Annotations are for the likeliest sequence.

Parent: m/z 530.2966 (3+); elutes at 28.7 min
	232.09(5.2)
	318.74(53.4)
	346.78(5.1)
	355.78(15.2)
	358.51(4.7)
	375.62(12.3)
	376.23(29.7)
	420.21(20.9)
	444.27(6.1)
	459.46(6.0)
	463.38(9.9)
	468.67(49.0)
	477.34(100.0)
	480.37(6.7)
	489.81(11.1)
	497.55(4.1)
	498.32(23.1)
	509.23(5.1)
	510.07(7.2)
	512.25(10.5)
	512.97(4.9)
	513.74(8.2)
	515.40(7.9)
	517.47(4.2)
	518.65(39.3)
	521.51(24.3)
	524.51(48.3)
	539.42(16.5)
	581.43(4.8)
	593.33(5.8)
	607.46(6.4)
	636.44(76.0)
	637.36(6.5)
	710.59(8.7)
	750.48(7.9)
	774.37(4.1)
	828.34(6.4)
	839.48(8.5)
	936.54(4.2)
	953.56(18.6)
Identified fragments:
y(2) +YK(tmt)	539.42
y(3) +P	636.44
y(3)++	318.74
y(4) +N	750.48
y(4)++	375.62
b(2) +(tmt)-IH	480.37
b(3) +T	581.43
b(4) +E	710.59
b(4)++	355.78
b(5) +E	839.48
b(5)++	420.21
b(6) +N	953.56
b(6)++	477.34
b(8)++ +PY	607.46
b(4)-H2O++	346.78
b(6)-NH3	936.54
precursor-H2O+++	524.51
y(3) iso1	637.36
Top candidate: (tmt)-IHTEENPYK(tmt), probability 99%
Elemental formula: C66[13C]8H115N15[15N]2O21
Precursor error: +1.1 ppm
Backbone bonds with an ion: 7 of 8
Residues the ladder does not order: I1-H2

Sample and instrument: Biological source: Homo sapiens. Sample details: run type: fraction series; strain: Jurkat; material: cells; health: T-cell acute lymphoblastic leukemia cell line; time: 4 hours; tmt channels: vehicle (DMSO) x3, ALV1 1 µM, ALV2 1 µM; fraction: 11. Peptides were generated by digestion with trypsin. The fragmentation method was CID, and the measurements were made on Orbitrap Fusion Lumos. Expect fragment mass errors of up to 0.5 m/z.